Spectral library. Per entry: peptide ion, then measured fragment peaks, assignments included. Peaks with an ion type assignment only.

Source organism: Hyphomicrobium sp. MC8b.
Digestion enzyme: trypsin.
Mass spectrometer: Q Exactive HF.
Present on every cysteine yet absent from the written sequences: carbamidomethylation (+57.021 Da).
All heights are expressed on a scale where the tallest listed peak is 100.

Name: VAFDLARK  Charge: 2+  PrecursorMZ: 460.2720
72.081 -> 100 "Imm-V" / 84.081 -> 31 "Imm-K-NH3" / 86.097 -> 26 "Imm-L/I" / 112.087 -> 5 "Imm-R-NH3"
120.081 -> 65 "Imm-F" / 129.102 -> 33 "y1-H2O" / 130.086 -> 7 "y1-NH3" / 143.118 -> 47 "a2"
147.112 -> 11 "y1" / 171.113 -> 26 "b2" / 303.213 -> 5 "y2" / 334.140 -> 7 "int AFD"
374.251 -> 14 "y3" / 375.217 -> 10 "y6++" / 487.334 -> 43 "y4" / 602.361 -> 31 "y5"
749.426 -> 24 "y6" / 820.460 -> 9 "y7"
Confidence: 99%

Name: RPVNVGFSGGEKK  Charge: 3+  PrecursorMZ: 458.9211
112.087 -> 5 "Imm-R-NH3" / 120.081 -> 82 "Imm-F" / 129.102 -> 100 "y1-H2O" / 130.086 -> 6 "y1-NH3"
147.112 -> 11 "y1" / 275.208 -> 11 "y2" / 331.124 -> 5 "int SGGE" / 353.230 -> 11 "b3"
467.272 -> 67 "b4" / 518.294 -> 15 "y5" / 595.364 -> 6 "a6" / 605.325 -> 24 "y6"
623.361 -> 36 "b6"
Confidence: 99%

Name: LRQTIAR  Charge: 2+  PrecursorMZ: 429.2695
86.097 -> 100 "Imm-L/I" / 112.087 -> 19 "Imm-R-NH3" / 158.093 -> 21 "y1-NH3" / 175.119 -> 68 "y1"
229.129 -> 17 "y2-NH3" / 246.156 -> 10 "y2" / 253.166 -> 37 "b2-NH3" / 270.193 -> 11 "b2"
364.212 -> 13 "y6-NH3++" / 372.728 -> 9 "y6++" / 420.754 -> 5 "precursor-NH3++" / 460.288 -> 16 "y4"
471.302 -> 10 "a4" / 499.303 -> 18 "b4" / 570.336 -> 8 "y5-H2O" / 571.319 -> 10 "y5-NH3"
584.385 -> 13 "a5" / 588.346 -> 37 "y5" / 612.384 -> 11 "b5" / 655.422 -> 12 "a6"
683.416 -> 5 "b6" / 727.417 -> 4 "y6-NH3"
Confidence: 99%